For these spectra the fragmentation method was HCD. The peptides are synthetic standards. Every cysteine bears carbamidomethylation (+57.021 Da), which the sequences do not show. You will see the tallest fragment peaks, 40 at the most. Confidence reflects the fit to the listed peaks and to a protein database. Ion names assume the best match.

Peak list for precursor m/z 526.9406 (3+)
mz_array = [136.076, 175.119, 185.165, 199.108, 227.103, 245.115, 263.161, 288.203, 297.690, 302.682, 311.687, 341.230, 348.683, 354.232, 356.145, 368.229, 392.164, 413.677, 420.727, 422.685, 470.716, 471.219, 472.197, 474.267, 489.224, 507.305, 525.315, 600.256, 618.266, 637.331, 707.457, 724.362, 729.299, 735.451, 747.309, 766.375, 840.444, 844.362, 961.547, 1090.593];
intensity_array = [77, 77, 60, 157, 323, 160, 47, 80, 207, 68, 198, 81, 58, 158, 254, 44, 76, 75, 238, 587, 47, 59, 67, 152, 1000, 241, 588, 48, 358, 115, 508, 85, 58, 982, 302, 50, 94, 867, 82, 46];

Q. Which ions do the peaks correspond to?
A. 175.119 y1+; 489.224 y4+; 245.115 y4++; 618.266 y5+; 747.309 y6+; 844.362 y7+; 422.685 y7++; 341.230 b3+; 525.315 b5+; 263.161 b5++; 311.687 b6++; 735.451 b7+; 368.229 b7++; 961.547 b9+; 1090.593 b10+; 472.197 y4-NH3+; 600.256 y5-H2O+; 729.299 y6-H2O+; 413.677 y7-H2O++; 470.716 y8-NH3++; 507.305 b5-H2O+; 302.682 b6-H2O++; 707.457 a7+; 199.108 int. PE-CO; 227.103 int. PE; 356.145 int. PEE

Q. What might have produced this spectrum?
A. ALRPSPLPEEPGCR - 0.99

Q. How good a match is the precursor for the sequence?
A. By calculation the m/z is 526.9401, which means an error of +1.0 ppm.

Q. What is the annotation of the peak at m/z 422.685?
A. At m/z 422.685 the ion is y7++, which denotes the last 7 residues (PEEPGCR), charge 2+.